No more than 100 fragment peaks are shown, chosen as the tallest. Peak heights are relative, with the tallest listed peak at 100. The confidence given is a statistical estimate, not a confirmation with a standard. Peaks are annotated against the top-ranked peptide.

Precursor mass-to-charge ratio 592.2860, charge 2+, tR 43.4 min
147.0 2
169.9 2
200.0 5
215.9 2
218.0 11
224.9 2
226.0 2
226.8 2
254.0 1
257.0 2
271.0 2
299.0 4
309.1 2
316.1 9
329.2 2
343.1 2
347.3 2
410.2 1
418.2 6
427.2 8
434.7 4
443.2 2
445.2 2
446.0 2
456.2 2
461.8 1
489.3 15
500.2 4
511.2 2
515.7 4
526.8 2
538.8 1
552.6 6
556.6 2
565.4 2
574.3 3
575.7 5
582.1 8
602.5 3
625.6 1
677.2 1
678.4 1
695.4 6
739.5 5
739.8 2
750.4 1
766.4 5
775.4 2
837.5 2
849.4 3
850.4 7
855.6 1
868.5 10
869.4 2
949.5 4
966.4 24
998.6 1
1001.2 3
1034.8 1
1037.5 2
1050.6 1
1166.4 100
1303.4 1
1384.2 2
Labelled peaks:
y1	147.0
y2	218.0
y4	418.2
y5	489.3
y6	602.5
y7	739.5
y8	868.5
y8^2	434.7
b2	316.1
b4	582.1
b5	695.4
b6	766.4
b8	966.4
b9	1037.5
y2-H2O	200.0
y8-H2O	850.4
b3-H2O	427.2
b8-NH3	949.5
y8+i	869.4
Rank 1: WEEHLAAEAK (99%)
Modified residues: none | Precursor mass error: -8.0 ppm | Backbone bonds with an ion: 7 of 9 | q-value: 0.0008 | Observed mass: 1182.557 Da | Order not shown by the fragments: W1-E2, A7-E8

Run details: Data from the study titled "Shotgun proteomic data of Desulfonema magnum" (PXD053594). Organism(s): Desulfonema magnum str. Montpellier. Recorded for this sample: material: cells; medium: butyrate; extract: whole-cell lysate, in-solution tryptic digest (shotgun). The peptides come from proteins digested with trypsin. Mass spectrometer: Bruker Daltonics amaZon series. Fragment m/z values are accurate only to about 0.5.